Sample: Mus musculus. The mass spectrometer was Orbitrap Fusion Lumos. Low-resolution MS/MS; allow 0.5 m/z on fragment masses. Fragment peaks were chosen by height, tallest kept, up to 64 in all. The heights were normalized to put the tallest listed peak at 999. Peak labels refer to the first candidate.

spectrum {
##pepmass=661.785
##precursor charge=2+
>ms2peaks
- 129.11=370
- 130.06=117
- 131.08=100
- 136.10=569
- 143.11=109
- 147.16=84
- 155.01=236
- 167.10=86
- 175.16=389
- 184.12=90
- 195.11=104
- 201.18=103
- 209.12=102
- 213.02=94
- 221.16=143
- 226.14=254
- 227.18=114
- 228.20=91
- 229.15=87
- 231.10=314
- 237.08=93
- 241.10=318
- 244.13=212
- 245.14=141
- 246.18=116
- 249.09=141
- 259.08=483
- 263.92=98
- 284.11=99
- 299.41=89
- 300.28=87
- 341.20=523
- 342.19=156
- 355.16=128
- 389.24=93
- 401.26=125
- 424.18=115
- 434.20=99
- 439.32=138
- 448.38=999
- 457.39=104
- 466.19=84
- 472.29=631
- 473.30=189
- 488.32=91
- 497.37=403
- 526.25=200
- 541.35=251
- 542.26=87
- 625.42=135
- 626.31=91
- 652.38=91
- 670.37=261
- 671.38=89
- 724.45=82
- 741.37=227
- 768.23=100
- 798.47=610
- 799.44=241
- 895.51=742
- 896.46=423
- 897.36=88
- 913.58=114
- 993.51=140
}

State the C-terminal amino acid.
That is arginine (R).

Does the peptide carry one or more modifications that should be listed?
Yes. To be listed: phosphorylation on S8.

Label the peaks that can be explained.
175.16 y1+ +R, 472.29 y4+ +PSL, 768.23 y6+ +ES(+79.97), 993.51 y9+ +PGA, 497.37 y9++, 259.08 b2+ +EE, 541.35 y5-H3PO4+, 670.37 y6-H3PO4+, 741.37 y7-H3PO4+, 798.47 y8-H3PO4+, 895.51 y9-H3PO4+, 448.38 y9-H3PO4++, 241.10 b2-H2O+, 466.19 b5-H2O+, 231.10 a2+, 473.30 y4+ isotope, 542.26 y5-H3PO4+ isotope, 671.38 y6-H3PO4+ isotope, 799.44 y8-H3PO4+ isotope

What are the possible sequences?
EEAPGAES(+79.97)PSLR, very high, 99%